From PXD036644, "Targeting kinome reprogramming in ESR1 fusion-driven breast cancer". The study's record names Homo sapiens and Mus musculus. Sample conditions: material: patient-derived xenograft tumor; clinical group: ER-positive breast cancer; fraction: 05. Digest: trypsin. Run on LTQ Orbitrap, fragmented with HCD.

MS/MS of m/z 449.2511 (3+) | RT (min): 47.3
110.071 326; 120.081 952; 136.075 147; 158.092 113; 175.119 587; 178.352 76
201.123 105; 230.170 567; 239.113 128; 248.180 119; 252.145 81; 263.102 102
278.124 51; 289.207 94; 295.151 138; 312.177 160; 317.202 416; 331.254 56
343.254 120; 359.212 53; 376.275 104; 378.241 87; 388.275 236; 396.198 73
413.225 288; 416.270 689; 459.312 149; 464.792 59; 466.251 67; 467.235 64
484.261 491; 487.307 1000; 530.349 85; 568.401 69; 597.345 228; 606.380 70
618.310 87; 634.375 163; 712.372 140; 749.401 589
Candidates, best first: {"(+229.16)-SVAFDLATHR": "99%"}
Modified residues: a TMT 6/10/11-plex tag on the N-terminus
Calculated monoisotopic mass: 1344.7353 Da
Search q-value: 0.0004
Termini: one end was not made by the enzyme
Fragment annotation:
y1 +R: 175.119
y2 +H: 312.177
y3 +T: 413.225
y4 +A: 484.261
y5 +L: 597.345
y6 +D: 712.372
b1 +(+229.16)-S: 317.202
b2 +V: 416.270
b3 +A: 487.307
b4 +F: 634.375
b5 +D: 749.401
y1-NH3: 158.092
y2-NH3: 295.151
y3-NH3: 396.198
y4-H2O: 466.251
y4-NH3: 467.235
a1: 289.207
a2: 388.275
a3: 459.312
a4: 606.380
internal-TH: 239.113
internal-FD: 263.102
imm(H): 110.071
imm(F): 120.081
tag ion: 230.170